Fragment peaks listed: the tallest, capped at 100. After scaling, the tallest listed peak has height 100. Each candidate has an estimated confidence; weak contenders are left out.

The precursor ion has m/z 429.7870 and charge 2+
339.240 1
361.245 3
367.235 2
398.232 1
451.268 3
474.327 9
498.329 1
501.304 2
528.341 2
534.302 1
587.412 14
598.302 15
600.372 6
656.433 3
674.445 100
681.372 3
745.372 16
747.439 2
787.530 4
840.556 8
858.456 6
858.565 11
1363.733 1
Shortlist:
#1 ALSLLK(+86.04)K (medium)
#2 ALSLLKK(+86.04) (very low)
From protein: Lon protease homolog, mitochondrial (Lonp1, Q8CGK3); Location: 351-357
Fragment ions (best match): 361.25 (y2+), 367.24 (b4-H2O+), 474.33 (y3+), 498.33 (b5+), 528.34 (SLLK(+86.04) internal), 587.41 (y4+), 656.43 (y5-H2O+), 674.45 (y5+), 787.53 (y6+), 858.57 (p+)

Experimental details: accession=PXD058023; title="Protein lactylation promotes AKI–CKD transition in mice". Sampled organism(s): Mus musculus. The sample: material: kidney. The digest was prepared with trypsin. Mass spectrometer: timsTOF Pro. Charge deconvolution was applied to those fragments whose charge was readable.